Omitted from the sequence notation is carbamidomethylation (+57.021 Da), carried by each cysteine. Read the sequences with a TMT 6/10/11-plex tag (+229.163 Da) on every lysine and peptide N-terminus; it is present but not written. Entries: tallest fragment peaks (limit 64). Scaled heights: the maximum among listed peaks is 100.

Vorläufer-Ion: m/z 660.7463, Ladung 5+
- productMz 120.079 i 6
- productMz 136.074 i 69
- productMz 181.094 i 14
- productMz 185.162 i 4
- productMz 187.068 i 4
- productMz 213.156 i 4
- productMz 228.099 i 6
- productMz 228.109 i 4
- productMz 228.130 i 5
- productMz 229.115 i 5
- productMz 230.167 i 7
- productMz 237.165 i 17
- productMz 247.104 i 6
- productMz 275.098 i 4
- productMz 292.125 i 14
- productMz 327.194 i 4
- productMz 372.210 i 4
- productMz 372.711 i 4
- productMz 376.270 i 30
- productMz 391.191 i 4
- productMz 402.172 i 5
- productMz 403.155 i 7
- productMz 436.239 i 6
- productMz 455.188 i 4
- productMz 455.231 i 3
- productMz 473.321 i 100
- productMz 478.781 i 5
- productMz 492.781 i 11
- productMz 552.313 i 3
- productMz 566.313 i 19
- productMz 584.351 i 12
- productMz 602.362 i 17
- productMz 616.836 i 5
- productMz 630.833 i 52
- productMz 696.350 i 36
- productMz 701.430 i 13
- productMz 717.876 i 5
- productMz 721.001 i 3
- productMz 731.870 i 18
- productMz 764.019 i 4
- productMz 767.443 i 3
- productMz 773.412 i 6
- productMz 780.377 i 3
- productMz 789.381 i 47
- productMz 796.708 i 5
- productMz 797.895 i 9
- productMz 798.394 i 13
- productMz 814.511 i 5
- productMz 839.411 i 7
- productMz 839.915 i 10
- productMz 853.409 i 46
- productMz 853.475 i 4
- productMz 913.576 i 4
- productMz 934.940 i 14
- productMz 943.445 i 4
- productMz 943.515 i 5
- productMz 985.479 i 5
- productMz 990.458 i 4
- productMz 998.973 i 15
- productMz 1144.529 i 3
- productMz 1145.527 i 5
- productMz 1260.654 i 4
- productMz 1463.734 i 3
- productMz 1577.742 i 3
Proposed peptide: ERLDQLFEMADQYQYQVVLVEPK
Confidence: 0.99
Calculated monoisotopic mass: 3298.7313 Da
Backbone bonds with an ion: 18 of 22
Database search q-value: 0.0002
Protein match: 2',3'-cyclic-nucleotide 3'-phosphodiesterase (Cnp, P16330)
Position in protein: 128-150
Precursor neutral mass: 3298.695 Da
Stretches of unproven order: E1-D4, Y15-Q16
What each peak is:
376.270	y1
473.321	y2
237.165	y2++
602.362	y3
701.430	y4
814.511	y5
913.576	y6
372.210	b4++
436.239	b5++
492.781	b6++
566.313	b7++
1260.654	b8
630.833	b8++
696.350	b9++
731.870	b10++
789.381	b11++
853.409	b12++
934.940	b13++
998.973	b14++
1144.529	b16++
584.351	y3-H2O
780.377	b11-H2O++
990.458	b14-NH3++
185.162	int(VL-CO)
187.068	int(AD)
213.156	int(VL)
228.130	int(QV)
229.115	int(LD)
292.125	int(QY)
391.191	int(YQV)
455.188	int(YQY)
120.079	imm. F
136.074	imm. Y
230.167	cleaved tag

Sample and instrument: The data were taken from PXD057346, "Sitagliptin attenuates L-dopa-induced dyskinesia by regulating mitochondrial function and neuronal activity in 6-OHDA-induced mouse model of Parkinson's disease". The sample analysed here came from Mus musculus. Sample details: run type: fraction series; material: striatum; mixed conditions: vehicle + L-dopa and sitagliptin + L-dopa; fraction: fraction 05. The digestion used trypsin. The peptide ions were fragmented by HCD; the mass spectrometer was Orbitrap Exploris 240.